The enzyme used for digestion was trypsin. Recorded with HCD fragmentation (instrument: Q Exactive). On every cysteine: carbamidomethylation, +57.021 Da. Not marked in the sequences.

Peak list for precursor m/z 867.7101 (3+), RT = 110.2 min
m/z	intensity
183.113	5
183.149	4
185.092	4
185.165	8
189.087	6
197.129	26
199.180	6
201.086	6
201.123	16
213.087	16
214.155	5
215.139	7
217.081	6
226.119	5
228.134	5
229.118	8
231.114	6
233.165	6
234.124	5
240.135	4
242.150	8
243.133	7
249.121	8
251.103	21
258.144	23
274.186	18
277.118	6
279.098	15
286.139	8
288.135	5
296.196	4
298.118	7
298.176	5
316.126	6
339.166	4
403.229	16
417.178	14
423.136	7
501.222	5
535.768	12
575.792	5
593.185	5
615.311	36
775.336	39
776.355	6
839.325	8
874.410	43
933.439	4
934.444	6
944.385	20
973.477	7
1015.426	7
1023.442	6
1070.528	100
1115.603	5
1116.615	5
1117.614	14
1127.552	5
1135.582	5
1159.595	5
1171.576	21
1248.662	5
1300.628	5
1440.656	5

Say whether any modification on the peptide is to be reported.
None to report.

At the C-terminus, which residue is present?
R, arginine.

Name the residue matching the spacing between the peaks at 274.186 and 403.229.
The separation is 129.043, consistent with glutamate (E) at residue mass 129.043.

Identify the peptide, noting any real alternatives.
TSECDFVFEWETPVVCPDEVR
Chance of being right: 0.90

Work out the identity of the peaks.
185.092 [PD-CO internal] | 189.087 [b2] | 197.129 [PV internal] | 201.123 [EV-CO internal] | 213.087 [PD internal] | 217.081 [SE internal] | 229.118 [EV internal] | 249.121 [FE-CO internal] | 274.186 [y2] | 277.118 [FE internal] | 288.135 [EW-CO internal] | 296.196 [PVV internal] | 298.118 [EW-H2O internal] | 298.176 [TPV internal] | 316.126 [EW internal] | 403.229 [y3] | 417.178 [WET internal] | 423.136 [CDF internal] | 535.768 [y9^2] | 593.185 [b5] | 615.311 [y5] | 775.336 [y6] | 839.325 [b7] | 874.410 [y7] | 973.477 [y8] | 1070.528 [y9] | 1171.576 [y10] | 1300.628 [y11]

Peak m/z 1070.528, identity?
Assignment for m/z 1070.528: y9, i.e. the last 9 residues (PVVCPDEVR), charge 1+.

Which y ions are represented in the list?
y2, y3, y5, y6, y7, y8, y9, y10 and y11.